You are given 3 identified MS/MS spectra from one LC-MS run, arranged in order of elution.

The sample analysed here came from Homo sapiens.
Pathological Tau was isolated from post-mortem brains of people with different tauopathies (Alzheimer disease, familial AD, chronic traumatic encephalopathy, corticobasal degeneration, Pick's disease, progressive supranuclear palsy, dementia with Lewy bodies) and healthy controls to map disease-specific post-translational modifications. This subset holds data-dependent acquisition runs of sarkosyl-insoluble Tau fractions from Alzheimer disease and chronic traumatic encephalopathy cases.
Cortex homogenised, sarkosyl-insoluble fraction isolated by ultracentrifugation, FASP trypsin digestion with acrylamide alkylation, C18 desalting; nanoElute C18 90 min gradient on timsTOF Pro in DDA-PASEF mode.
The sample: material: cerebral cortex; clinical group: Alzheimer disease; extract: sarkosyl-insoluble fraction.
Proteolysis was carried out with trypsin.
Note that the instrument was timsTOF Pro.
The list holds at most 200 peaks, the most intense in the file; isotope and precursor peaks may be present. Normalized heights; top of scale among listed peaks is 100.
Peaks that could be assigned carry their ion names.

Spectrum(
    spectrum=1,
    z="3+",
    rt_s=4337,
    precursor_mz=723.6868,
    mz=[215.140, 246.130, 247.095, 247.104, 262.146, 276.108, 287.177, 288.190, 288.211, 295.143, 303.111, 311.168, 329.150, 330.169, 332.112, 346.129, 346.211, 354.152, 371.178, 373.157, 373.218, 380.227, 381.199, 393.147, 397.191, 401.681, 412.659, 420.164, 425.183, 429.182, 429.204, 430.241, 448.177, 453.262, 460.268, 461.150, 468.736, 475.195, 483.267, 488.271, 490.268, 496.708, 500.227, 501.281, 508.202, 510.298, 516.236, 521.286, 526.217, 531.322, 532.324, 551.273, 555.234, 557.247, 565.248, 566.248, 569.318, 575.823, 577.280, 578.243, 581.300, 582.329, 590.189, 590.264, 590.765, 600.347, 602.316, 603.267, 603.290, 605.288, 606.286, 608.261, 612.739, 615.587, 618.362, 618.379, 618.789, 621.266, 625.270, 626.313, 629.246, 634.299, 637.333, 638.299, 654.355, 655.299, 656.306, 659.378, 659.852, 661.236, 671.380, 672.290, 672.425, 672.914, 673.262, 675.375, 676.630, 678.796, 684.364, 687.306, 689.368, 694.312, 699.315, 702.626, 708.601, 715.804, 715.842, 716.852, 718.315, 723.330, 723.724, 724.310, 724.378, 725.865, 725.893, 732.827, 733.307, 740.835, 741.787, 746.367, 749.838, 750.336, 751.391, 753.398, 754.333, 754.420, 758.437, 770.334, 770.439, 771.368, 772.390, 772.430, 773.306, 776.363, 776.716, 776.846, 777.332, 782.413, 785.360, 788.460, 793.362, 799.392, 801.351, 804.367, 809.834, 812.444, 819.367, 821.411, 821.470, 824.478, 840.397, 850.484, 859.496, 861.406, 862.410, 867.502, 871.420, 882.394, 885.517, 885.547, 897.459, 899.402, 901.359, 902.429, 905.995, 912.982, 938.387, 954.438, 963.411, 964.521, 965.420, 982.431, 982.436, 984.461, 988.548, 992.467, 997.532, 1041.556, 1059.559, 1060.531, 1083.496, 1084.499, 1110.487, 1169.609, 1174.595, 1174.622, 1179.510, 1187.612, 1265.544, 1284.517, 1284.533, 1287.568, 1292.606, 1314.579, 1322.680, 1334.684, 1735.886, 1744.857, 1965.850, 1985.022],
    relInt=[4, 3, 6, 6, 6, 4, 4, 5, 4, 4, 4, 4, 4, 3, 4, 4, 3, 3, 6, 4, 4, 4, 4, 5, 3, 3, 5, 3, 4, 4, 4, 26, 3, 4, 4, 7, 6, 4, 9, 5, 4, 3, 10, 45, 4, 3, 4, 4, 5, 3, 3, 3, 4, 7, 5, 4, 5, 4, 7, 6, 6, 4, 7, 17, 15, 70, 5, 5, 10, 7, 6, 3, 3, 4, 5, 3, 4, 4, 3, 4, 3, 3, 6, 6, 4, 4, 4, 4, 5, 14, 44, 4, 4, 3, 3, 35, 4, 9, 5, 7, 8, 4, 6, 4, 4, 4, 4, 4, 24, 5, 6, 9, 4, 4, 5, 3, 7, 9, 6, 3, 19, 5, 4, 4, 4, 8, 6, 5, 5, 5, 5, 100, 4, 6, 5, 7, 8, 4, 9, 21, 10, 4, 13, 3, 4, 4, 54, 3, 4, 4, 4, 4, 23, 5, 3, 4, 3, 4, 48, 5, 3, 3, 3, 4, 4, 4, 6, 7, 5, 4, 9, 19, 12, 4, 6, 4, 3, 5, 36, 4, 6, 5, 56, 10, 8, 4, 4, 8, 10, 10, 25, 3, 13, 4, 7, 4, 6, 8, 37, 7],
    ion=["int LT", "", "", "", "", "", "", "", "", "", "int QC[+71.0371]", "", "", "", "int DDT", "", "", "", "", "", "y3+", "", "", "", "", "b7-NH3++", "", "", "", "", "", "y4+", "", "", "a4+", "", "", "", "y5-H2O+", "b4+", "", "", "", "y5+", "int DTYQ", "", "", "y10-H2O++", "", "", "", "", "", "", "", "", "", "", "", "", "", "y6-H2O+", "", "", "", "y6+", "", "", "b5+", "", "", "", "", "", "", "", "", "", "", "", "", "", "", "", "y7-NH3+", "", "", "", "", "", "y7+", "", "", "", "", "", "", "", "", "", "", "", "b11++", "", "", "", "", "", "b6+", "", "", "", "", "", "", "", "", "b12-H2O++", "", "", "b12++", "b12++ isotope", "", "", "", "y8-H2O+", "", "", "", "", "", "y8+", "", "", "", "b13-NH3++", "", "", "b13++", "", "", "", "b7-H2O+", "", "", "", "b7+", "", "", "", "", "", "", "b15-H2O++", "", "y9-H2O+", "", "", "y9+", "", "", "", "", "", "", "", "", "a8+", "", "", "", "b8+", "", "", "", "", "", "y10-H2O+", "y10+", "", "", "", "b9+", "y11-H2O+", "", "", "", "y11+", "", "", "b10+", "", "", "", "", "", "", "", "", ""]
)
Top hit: RSMIDDTYQC[+71.0371]LTAVAGTPR
Reliability: 99%
Modifications: propionamide on C10
Species: Homo sapiens

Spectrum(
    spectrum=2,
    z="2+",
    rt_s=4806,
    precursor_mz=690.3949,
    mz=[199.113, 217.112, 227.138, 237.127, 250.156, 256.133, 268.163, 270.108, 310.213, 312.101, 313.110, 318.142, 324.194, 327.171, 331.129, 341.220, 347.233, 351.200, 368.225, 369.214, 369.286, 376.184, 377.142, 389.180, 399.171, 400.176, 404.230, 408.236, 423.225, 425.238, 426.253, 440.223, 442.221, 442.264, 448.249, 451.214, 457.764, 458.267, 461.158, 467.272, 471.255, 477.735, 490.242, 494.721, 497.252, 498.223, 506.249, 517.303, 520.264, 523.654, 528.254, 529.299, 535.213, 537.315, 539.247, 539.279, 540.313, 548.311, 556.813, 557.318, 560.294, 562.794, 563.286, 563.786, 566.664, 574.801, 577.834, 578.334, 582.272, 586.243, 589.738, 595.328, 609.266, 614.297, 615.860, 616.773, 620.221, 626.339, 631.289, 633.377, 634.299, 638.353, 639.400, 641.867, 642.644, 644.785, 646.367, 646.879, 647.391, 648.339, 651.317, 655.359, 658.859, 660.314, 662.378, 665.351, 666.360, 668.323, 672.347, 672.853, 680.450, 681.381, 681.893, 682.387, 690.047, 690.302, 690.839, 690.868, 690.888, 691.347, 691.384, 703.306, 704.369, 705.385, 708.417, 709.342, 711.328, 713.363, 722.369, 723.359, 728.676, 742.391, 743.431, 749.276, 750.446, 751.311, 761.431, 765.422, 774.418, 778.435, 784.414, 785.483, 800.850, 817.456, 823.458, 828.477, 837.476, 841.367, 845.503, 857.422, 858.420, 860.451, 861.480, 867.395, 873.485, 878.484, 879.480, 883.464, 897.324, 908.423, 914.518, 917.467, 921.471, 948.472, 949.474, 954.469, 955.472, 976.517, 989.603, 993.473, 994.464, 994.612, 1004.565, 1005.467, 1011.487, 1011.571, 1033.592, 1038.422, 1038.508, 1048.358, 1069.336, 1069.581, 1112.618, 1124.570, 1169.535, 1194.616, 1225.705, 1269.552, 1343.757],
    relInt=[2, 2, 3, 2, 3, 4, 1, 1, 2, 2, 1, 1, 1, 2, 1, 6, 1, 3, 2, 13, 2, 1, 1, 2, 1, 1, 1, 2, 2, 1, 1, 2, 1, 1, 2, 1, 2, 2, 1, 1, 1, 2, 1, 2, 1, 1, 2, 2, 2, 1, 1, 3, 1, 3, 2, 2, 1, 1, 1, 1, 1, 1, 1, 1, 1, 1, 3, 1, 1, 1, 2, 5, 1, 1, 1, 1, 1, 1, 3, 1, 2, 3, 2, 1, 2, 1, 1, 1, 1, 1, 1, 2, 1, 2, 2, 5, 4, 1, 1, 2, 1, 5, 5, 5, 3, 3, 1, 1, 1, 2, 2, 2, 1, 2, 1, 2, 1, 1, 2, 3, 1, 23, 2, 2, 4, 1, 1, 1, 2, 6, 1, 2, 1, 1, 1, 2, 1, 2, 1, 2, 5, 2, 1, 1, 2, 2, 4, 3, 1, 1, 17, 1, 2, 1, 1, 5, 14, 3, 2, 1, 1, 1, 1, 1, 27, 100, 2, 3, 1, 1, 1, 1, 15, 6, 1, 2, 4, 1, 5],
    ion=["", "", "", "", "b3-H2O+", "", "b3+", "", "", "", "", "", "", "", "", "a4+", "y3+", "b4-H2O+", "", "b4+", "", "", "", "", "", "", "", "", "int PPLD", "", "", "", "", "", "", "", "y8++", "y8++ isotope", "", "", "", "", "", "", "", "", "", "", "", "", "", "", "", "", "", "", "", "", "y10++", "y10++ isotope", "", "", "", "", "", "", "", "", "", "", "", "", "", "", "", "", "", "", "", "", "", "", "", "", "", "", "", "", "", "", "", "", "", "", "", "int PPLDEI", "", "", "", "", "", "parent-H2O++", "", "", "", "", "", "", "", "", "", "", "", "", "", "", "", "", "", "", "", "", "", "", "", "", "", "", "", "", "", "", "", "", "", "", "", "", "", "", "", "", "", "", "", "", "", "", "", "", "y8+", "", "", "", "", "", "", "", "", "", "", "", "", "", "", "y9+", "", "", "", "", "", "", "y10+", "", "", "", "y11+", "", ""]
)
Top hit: GPLTPPLDEILSK
Reliability: 90%
Modifications: none
Species: Homo sapiens

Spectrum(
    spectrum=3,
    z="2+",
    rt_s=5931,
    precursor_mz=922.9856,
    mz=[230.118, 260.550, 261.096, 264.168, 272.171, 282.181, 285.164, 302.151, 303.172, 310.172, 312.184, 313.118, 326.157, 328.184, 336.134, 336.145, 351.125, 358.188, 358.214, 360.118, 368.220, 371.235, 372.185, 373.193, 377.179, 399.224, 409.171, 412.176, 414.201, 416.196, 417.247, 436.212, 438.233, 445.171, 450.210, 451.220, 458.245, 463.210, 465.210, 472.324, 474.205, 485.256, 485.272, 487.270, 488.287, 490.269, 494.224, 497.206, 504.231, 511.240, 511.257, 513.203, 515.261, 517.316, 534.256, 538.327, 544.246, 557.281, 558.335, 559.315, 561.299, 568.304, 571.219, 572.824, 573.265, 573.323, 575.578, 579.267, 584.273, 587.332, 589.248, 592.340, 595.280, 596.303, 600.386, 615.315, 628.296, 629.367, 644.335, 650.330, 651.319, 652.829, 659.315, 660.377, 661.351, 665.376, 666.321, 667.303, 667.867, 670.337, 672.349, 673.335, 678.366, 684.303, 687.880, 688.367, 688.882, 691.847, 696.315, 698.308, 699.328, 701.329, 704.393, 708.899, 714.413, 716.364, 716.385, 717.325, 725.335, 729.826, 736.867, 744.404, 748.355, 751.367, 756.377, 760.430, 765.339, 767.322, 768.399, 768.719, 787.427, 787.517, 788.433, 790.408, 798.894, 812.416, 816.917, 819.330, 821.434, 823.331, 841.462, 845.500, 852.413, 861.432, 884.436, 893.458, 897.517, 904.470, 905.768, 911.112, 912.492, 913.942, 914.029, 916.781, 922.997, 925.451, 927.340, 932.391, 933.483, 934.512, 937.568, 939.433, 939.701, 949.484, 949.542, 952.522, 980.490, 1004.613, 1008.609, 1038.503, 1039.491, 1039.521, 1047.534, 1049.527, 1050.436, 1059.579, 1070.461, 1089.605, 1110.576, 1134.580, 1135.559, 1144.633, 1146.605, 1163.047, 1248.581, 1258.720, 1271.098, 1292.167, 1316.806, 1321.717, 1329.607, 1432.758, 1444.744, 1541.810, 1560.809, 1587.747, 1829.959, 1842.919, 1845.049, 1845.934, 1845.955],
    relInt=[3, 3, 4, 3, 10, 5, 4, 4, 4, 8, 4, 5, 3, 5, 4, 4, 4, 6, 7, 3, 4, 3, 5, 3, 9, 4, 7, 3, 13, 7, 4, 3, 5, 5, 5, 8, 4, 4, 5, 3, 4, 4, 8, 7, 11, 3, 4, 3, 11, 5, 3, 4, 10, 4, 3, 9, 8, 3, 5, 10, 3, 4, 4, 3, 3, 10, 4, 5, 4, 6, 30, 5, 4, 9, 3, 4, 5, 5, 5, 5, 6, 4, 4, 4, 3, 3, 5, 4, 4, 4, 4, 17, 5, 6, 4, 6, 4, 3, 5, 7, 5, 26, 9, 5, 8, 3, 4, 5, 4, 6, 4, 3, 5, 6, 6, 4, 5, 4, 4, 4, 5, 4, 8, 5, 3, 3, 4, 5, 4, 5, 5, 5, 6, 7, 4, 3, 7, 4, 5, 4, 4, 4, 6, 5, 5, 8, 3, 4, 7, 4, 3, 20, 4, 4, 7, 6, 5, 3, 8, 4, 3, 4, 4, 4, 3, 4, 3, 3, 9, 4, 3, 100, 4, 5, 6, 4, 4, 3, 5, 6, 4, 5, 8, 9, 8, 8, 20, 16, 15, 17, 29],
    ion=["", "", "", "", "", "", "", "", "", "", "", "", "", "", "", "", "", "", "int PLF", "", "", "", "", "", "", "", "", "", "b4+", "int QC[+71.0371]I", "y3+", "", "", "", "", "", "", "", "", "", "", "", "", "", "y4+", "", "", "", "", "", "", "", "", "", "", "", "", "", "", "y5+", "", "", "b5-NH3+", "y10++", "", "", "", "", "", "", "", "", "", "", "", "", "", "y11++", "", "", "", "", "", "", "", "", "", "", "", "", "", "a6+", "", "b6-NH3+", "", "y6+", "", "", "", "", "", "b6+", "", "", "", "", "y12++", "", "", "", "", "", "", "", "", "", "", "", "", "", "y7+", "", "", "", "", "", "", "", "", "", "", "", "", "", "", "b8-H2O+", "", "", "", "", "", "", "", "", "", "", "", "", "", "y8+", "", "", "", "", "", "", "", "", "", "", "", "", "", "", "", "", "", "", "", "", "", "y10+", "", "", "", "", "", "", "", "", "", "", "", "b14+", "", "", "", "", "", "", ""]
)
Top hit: GIDQC[+71.0371]IPLFVEAALER
Reliability: 99%
Modifications: propionamide on C5
Species: Homo sapiens